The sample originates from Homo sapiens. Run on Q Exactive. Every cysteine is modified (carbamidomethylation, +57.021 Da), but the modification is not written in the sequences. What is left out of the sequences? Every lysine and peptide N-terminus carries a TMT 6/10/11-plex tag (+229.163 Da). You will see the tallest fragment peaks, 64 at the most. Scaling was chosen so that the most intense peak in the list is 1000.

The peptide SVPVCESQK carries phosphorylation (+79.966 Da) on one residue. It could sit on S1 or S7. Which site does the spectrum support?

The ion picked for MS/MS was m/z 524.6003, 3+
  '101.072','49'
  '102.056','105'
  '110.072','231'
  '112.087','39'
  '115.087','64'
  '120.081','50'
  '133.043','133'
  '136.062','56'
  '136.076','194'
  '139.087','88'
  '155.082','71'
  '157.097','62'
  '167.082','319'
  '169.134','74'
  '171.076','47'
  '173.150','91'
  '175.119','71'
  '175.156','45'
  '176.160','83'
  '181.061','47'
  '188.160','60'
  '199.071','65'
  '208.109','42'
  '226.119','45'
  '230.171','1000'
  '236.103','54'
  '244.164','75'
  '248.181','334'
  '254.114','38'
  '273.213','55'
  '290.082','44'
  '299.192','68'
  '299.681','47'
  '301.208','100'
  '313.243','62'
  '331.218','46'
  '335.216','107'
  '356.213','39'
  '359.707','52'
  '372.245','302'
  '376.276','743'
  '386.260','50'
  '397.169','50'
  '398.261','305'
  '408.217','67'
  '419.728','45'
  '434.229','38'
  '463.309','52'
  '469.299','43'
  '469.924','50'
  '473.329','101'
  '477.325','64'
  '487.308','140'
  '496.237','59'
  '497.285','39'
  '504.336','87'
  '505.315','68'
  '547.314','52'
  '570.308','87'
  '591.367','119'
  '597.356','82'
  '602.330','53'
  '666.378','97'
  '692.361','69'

S1 bears the modification, and the peptide is S[Phospho]VPVCESQK. Ion(s) b2 at 496.237, y3 at 591.367 and b4 at 692.361: match for S1, no match for S7.

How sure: very strong
Annotation: Imm-Q (101.072), Imm-E (102.056), Imm-C(cam) (133.043), tag ion (230.171), y1 (376.276), b1 (397.169), b2-98 (398.261), y2-17 (487.308), b2 (496.237), y2 (504.336), y3 (591.367), b4 (692.361)